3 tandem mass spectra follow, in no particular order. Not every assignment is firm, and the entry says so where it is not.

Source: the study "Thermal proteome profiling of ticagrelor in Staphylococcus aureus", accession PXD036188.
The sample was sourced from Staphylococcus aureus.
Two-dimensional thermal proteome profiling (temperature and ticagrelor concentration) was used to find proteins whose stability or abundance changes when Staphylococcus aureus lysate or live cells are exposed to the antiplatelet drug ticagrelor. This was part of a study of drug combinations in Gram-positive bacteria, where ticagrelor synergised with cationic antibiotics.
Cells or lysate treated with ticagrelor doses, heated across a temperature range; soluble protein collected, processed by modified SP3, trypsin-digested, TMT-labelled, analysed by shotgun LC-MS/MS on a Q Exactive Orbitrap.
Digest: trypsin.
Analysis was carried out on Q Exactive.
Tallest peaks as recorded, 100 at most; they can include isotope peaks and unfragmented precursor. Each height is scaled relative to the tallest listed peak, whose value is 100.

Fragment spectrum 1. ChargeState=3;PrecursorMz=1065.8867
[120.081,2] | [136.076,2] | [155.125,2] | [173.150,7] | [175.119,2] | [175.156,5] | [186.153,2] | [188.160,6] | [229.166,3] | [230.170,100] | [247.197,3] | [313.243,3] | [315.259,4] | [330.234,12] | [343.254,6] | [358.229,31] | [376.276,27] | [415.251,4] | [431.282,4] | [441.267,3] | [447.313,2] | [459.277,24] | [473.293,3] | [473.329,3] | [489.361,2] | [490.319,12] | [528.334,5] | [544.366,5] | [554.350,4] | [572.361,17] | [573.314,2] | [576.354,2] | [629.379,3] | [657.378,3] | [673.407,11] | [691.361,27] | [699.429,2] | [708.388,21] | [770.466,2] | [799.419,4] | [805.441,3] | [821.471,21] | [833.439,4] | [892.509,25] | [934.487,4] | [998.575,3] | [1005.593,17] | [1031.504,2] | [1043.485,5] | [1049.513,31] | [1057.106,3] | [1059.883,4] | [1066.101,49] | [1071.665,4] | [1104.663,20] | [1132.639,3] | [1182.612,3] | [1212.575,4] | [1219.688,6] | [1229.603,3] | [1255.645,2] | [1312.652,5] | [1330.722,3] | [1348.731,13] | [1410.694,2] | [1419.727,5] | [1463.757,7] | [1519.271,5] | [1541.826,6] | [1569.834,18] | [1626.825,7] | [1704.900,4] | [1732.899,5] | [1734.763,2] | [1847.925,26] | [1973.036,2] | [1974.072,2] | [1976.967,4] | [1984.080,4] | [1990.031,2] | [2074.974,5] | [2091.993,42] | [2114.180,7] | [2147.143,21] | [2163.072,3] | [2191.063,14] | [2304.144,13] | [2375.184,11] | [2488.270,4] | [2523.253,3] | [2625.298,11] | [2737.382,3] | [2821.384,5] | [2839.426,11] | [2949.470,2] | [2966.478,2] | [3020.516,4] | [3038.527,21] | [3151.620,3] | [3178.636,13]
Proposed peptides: {"(+229.16)-QTITC(+57.02)TDYK(+229.16)YDEDVLALW(+31.99)NK(+229.16)": "very likely"}
Mass error: -1.0 ppm
Intensity explained: 73%
Precursor neutral mass: 3194.638 Da
Peak identities: y(1) 376.28; y(2) 490.32; y(3) 708.39; y(4) 821.47; y(5) 892.51; y(6) 1005.59; y(7) 1104.66; y(8) 1219.69; y(9) 1348.73; y(10) 1463.76; y(11) 1626.83; y(12) 1984.08; y(13) 2147.14; y(16) 2523.25; y(17)++ 1312.65; y(18) 2737.38; y(19)++ 1419.73; b(1) 358.23; b(2) 459.28; b(3) 572.36; b(4) 673.41; b(5) 833.44; b(6) 934.49; b(7) 1049.51; b(8) 1212.58; b(9) 1569.83; b(10) 1732.90; b(11) 1847.93; b(12) 1976.97; b(13) 2091.99; b(14) 2191.06; b(15) 2304.14; b(16) 2375.18; b(17) 2488.27; b(19)++ 1410.69; y(2)-NH3 473.29; y(3)-NH3 691.36; y(9)-H2O 1330.72; y(19)-NH3 2821.38; b(2)-H2O 441.27; b(3)-H2O 554.35; b(7)-H2O 1031.50; b(13)-NH3 2074.97; a(1) 330.23; a(2) 431.28; a(3) 544.37; a(5) 805.44; a(10) 1704.90; a(14) 2163.07; prec-H2O+++ 1059.88; int DYK(+229.16)Y 799.42; immonium Y 136.08; intact tag 230.17

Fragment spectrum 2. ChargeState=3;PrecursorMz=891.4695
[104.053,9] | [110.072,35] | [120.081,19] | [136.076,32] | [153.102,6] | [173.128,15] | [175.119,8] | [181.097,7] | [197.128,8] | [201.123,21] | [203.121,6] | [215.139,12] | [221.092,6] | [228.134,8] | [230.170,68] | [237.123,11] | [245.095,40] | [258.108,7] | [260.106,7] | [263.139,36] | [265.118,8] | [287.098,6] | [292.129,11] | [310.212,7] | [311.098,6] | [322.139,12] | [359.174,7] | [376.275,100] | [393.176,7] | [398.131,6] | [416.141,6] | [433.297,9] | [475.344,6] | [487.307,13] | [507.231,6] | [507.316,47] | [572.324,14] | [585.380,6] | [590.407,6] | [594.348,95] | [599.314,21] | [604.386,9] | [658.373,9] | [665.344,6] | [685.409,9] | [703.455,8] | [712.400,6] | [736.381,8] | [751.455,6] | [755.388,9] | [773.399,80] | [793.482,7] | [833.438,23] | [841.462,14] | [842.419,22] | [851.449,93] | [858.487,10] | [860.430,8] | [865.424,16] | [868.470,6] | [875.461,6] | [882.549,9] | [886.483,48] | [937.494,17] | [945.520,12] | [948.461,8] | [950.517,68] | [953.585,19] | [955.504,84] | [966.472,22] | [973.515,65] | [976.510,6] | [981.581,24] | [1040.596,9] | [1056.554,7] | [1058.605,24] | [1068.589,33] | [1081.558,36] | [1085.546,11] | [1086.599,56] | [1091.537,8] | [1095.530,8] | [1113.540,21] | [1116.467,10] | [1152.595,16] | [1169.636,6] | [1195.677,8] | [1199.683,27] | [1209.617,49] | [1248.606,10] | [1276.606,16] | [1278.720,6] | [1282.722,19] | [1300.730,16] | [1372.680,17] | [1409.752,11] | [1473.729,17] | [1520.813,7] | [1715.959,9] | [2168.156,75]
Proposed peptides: {"K(+229.16)EGNDISIITYGAMVQESMK(+229.16)": "near certain"}
Mass error: -3.7 ppm
Intensity explained: 66%
Precursor neutral mass: 2671.387 Da
Peak identities: y(1) 376.28; y(2) 507.32; y(3) 594.35; y(5) 851.45; y(6) 950.52; y(7) 1081.56; y(8) 1152.60; y(9) 1209.62; y(10) 1372.68; y(11) 1473.73; b(2) 487.31; b(4) 658.37; b(5) 773.40; b(6) 886.48; b(7) 973.52; b(8) 1086.60; b(9) 1199.68; b(10) 1300.73; b(12) 1520.81; y(5)-H2O 833.44; b(5)-H2O 755.39; b(6)-H2O 868.47; b(7)-H2O 955.50; b(8)-H2O 1068.59; b(10)-H2O 1282.72; a(6) 858.49; a(7) 945.52; a(8) 1058.61; int IS-CO 173.13; int IT-H2O 197.13; int IS 201.12; int IT 215.14; int YG 221.09; int VQ 228.13; int TY-CO 237.12; int QE 258.11; int GAM 260.11; int TY 265.12; int GND 287.10; int YGA 292.13; int TYG 322.14; int MVQ 359.17; int TYGA 393.18; int EGND 416.14; immonium M 104.05; immonium Y 136.08; intact tag 230.17

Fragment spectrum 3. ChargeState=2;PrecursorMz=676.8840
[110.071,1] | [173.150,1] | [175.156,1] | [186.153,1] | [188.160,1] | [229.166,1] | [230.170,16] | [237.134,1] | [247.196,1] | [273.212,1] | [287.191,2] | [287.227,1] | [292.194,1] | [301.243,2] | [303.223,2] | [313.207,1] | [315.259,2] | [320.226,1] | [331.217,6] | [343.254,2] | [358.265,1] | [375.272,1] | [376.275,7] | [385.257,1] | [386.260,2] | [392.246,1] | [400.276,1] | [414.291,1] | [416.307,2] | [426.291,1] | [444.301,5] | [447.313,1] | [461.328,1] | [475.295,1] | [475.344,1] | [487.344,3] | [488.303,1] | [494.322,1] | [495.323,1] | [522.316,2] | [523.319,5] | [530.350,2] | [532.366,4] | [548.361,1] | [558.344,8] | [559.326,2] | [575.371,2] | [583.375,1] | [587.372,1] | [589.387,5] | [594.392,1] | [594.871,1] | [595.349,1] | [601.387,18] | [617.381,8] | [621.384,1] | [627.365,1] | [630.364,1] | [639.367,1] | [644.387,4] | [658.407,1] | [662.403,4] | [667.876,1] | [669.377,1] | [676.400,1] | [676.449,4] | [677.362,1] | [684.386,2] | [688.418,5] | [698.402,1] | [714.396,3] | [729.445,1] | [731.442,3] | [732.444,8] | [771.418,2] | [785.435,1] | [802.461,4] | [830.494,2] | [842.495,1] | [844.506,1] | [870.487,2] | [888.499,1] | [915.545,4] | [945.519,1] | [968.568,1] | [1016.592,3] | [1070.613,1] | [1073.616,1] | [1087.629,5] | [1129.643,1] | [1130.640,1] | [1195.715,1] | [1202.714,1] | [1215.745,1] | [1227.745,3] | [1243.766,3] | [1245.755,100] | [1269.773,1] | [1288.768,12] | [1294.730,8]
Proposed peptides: {"(+229.16)-ITDAM(+15.99)QAK(+229.16) via the M+1 peak": "likely"}
Precursor neutral mass: 1351.753 Da (M+1 peak)
Peak identities: y(1) 376.28; y(2) 447.31; y(3) 575.37; b(1) 343.25; b(2) 444.30; b(3) 559.33; b(4) 630.36; y(1)-H2O 358.27; y(3)-NH3 558.34; y(4)-CH4SO 658.41; y(5)-CH4SO 729.45; y(7)-CH4SO 945.52; b(2)-H2O 426.29; a(1) 315.26; a(2) 416.31; prec-CH4SO++ 644.39; prec-NH3++ 667.88; intact tag 230.17